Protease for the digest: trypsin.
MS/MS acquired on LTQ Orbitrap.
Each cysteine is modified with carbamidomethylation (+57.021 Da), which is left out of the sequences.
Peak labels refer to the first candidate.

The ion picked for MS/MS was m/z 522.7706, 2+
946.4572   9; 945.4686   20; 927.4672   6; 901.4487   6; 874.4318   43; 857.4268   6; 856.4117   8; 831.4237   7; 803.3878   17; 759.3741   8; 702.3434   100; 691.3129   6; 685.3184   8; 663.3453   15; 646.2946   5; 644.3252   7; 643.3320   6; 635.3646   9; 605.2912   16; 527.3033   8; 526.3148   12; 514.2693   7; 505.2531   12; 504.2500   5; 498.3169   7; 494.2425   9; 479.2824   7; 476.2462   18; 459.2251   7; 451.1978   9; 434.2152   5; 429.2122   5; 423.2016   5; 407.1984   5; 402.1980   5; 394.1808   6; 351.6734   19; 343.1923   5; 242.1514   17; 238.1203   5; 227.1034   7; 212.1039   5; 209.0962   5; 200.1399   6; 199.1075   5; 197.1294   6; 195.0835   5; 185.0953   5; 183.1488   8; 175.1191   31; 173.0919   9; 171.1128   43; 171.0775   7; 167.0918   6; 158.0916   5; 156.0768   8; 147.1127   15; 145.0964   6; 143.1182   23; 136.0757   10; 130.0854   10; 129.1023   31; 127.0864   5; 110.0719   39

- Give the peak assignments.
  175.1191 -> y1, 476.2462 -> y4, 605.2912 -> y5, 702.3434 -> y6, 351.6734 -> y6^2+, 803.3878 -> y7, 402.1980 -> y7^2+, 874.4318 -> y8, 945.4686 -> y9, 171.1128 -> b2, 242.1514 -> b3, 343.1923 -> b4, 158.0916 -> y1-NH3, 459.2251 -> y4-NH3, 685.3184 -> y6-NH3, 856.4117 -> y8-H2O, 429.2122 -> y8-NH3^2+, 927.4672 -> y9-H2O, 143.1182 -> a2, 145.0964 -> int AT-CO, 173.0919 -> int AT, 199.1075 -> int TP, 227.1034 -> int PE

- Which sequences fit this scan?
  VAATPETAER
ID confidence: very strong, 99%
Could also be: none found

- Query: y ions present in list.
  y1, y4, y5, y6, y7, y8 and y9.

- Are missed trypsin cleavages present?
  It has none.

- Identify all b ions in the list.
  b2, b3 and b4.